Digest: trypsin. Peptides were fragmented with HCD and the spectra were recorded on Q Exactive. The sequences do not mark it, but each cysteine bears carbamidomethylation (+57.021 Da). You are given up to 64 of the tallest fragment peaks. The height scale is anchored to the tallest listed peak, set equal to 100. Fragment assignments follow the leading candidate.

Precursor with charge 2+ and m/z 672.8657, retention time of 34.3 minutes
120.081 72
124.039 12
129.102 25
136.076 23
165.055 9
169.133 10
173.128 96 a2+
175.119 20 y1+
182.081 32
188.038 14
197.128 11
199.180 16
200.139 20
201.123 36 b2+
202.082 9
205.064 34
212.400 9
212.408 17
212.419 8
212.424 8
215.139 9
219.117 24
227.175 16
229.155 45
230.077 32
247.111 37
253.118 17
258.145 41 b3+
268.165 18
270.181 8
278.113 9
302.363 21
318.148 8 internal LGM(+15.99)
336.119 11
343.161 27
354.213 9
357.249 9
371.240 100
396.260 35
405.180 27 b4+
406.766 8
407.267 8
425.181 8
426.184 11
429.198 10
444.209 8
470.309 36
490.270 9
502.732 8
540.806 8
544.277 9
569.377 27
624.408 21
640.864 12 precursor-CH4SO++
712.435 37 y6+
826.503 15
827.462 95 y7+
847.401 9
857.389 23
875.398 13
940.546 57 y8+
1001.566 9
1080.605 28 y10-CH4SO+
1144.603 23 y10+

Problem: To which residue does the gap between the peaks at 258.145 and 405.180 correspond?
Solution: The difference is 147.035, which corresponds to methionine (M) with oxidation, residue mass 147.035.

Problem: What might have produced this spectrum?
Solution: SLGM(+15.99)IDEVVPIR
Probability: 99%
Not ruled out: none found

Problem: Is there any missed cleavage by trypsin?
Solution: Count: 0.

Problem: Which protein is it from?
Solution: enoyl-CoA hydratase (JBK99_01710, A0AAN5PZQ4), residues 182 to 193.